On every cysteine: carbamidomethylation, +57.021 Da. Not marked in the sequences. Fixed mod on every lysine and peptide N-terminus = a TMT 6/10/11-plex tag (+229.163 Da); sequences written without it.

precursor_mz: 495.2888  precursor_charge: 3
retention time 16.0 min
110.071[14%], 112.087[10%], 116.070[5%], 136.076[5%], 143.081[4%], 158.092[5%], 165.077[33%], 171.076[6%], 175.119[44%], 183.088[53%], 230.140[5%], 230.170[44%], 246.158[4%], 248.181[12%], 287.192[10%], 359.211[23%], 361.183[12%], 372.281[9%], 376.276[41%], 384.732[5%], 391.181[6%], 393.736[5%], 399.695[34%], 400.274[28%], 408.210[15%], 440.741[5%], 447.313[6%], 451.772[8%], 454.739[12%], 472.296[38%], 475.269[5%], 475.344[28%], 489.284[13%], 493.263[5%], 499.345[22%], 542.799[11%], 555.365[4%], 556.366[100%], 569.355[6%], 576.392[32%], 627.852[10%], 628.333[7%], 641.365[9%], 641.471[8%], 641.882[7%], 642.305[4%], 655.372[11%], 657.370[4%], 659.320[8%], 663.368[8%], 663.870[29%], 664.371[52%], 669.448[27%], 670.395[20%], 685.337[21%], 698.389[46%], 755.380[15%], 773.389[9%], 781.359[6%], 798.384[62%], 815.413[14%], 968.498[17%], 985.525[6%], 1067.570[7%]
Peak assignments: y1+ +R 175.119, y3+ +GE 361.183, y7+ 815.413, y7++ 408.210, y9+ +GL 985.525, y9++ 493.263, y10++ +V 542.799, b1+ +G 287.192, b2+ +I 400.274, b3+ +V 499.345, b4+ +G 556.366, b5+ +L 669.448, b11++ 655.372, y1-NH3+ 158.092, y6-NH3+ 685.337, y7-NH3+ 798.384, y7-NH3++ 399.695, y9-NH3+ 968.498, y10-NH3+ 1067.570, a2+ 372.281, prec-H2O+++ 489.284, P(+15.99)G-CO internal 143.081, P(+15.99)G internal 171.076, imm(R-NH3) 112.087, intact tag 230.170
Plausible peptides:
* GIVGLP(+15.99)GQRGER - 0.75

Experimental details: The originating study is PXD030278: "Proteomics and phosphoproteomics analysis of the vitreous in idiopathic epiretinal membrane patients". Sample species: Homo sapiens. The protease here was trypsin. How were the spectra acquired? On Orbitrap Exploris 480, using HCD.